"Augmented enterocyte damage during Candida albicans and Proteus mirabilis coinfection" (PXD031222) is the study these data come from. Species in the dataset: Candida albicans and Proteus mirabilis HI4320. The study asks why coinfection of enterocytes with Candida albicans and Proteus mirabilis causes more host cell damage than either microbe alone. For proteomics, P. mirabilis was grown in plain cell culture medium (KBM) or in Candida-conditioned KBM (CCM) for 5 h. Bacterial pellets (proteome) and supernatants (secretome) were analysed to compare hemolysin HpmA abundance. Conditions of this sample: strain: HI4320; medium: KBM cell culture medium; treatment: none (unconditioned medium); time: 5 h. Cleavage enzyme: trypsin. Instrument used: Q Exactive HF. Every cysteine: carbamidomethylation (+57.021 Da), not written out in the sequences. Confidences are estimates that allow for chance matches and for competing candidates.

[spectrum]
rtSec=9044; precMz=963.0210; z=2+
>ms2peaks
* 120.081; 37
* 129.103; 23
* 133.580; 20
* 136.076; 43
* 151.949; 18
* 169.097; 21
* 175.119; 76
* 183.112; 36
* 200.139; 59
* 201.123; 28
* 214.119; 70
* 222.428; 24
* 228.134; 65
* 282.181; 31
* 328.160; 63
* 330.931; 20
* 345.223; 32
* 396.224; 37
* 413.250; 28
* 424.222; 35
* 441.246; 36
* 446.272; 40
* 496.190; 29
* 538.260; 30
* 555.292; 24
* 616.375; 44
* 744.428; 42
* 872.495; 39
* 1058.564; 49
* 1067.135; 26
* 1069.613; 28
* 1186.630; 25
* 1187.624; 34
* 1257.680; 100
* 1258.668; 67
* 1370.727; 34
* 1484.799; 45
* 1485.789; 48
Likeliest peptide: GGVNINIAQWQQGLTGLR
Probability: 0.99
Modifications: none | Protein match: Exported protein (PMI1182, B4ETR3) | Residues: 284-301 | Species: Proteus mirabilis | Neutral mass: 1924.027 Da
What each peak is:
175.119 y1
200.139 internal NI-CO
214.119 b3
228.134 internal NI
328.160 b4
345.223 y3
413.250 a5
424.222 b5-NH3
441.246 b5
446.272 y4
538.260 b6-NH3
555.292 b6
616.375 y6
744.428 y7
872.495 y8
1058.564 y9
1186.630 y10
1187.624 y10 13C
1257.680 y11
1484.799 y13
1485.789 y13 13C